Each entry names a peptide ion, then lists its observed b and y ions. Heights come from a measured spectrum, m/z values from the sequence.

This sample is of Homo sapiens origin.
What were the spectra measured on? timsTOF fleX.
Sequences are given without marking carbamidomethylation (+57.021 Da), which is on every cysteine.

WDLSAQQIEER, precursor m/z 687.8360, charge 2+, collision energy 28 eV
302.114 ... 52 [b2],
304.162 ... 12 [y2],
415.198 ... 77 [b3],
433.204 ... 100 [y3],
502.230 ... 60 [b4],
546.288 ... 51 [y4],
674.347 ... 59 [y5],
701.325 ... 58 [b6],
802.405 ... 53 [y6],
873.442 ... 27 [y7],
942.468 ... 83 [b8],
960.474 ... 40 [y8],
1073.559 ... 18 [y9],
1188.585 ... 58 [y10]

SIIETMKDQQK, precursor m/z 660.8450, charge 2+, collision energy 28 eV
314.207 ... 38 [b3],
646.352 ... 29 [y5],
675.338 ... 100 [b6],
878.440 ... 60 [y7],
1007.483 ... 8 [y8],
1046.519 ... 8 [b9],
1174.577 ... 21 [b10]

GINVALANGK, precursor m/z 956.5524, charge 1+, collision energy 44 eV
285.156 ... 30 [b3],
384.224 ... 75 [b4],
389.214 ... 100 [y4],
455.261 ... 48 [b5],
810.447 ... 22 [b9]

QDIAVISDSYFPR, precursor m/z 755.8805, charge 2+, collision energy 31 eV
244.093 ... 49 [b2],
272.172 ... 43 [y2],
357.177 ... 51 [b3],
419.240 ... 35 [y3],
428.214 ... 48 [b4],
527.282 ... 30 [b5],
582.303 ... 63 [y4],
640.366 ... 41 [b6],
669.336 ... 36 [y5],
727.398 ... 12 [b7],
784.362 ... 27 [y6],
871.394 ... 43 [y7],
984.479 ... 100 [y8],
1083.547 ... 46 [y9],
1092.521 ... 23 [b10],
1154.584 ... 18 [y10]

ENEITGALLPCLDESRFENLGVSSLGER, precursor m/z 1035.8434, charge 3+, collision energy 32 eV
373.135 ... 36 [b3],
474.267 ... 89 [y4],
486.219 ... 22 [b4],
587.267 ... 52 [b5],
828.410 ... 14 [b8],
941.494 ... 49 [b9],
1037.991 ... 45 [b18^2+],
1083.018 ... 55 [y19^2+],
1196.102 ... 48 [y21^2+],
1198.577 ... 100 [b11],
1311.661 ... 59 [b12]

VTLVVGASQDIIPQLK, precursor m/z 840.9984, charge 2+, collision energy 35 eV
314.207 ... 58 [b3],
413.276 ... 71 [b4],
485.308 ... 100 [y4],
512.344 ... 21 [b5],
569.366 ... 43 [b6],
598.392 ... 20 [y5],
640.403 ... 28 [b7],
711.476 ... 9 [y6],
826.503 ... 19 [y7],
855.493 ... 22 [b9],
954.562 ... 12 [y8],
970.520 ... 27 [b10],
1041.594 ... 22 [y9],
1083.604 ... 12 [b11],
1112.631 ... 14 [y10],
1169.652 ... 23 [y11],
1196.688 ... 4 [b12],
1268.721 ... 22 [y12],
1367.789 ... 18 [y13]